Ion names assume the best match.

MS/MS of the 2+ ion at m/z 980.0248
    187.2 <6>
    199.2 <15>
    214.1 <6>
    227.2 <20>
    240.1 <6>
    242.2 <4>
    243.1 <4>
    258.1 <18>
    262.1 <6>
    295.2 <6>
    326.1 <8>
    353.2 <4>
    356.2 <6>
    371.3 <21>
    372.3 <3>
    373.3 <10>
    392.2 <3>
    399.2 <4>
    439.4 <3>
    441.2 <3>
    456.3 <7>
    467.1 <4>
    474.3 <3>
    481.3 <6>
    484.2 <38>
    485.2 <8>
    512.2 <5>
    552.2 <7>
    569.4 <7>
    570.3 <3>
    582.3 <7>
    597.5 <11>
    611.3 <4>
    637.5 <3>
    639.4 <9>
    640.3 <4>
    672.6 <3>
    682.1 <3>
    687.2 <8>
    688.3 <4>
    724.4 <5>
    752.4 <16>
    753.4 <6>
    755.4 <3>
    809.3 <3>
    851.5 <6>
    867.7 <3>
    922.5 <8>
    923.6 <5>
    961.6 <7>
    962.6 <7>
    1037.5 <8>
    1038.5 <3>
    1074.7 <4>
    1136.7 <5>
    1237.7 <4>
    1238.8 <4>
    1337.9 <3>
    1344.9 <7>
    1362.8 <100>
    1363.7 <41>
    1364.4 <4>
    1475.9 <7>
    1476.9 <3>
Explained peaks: y13+ = 1362.8, y13+ isotope = 1363.7, b4+ = 484.2, b2+ = 227.2, y7+ = 752.4, a2+ = 199.2, b5+ = 597.5, y6+ = 639.4, b8+ or y9+ = 922.5, y10+ = 1037.5, b4+ isotope = 485.2, y5+ = 582.3, a5+ = 569.4, y14+ = 1475.9, a4+ = 456.3, y4+ = 481.3, y7+ isotope = 753.4, b3+ = 356.2, y8+ = 851.5, y11+ = 1136.7, y6+ isotope = 640.3, b4-NH3+ = 467.1, y14+ isotope = 1476.9, y10+ isotope = 1038.5
Interpretation: ILEQIPEVDAVLGTGNYK
Posterior probability: 99%
Mods: none; Elemental formula: C88H143N21O29; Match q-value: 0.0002; Observed mass: 1958.035 Da; Residues the ladder does not order: P6-E7, D9-A10, G15-K18

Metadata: Sample details: organism: Ruminiclostridium cellulolyticum + Desulfovibrio vulgaris + Methanospirillum hungatei + Methanosaeta concilii; strain: H10 + Hildenborough + JF-1 + GP6; material: cells (quad-culture cell pellet); medium: modified VM medium with 10 g/L cellulose. Digestion was done with trypsin. Spectra were acquired by HCD fragmentation; the instrument was LTQ Orbitrap Elite. Expect fragment mass errors of up to 0.5 m/z.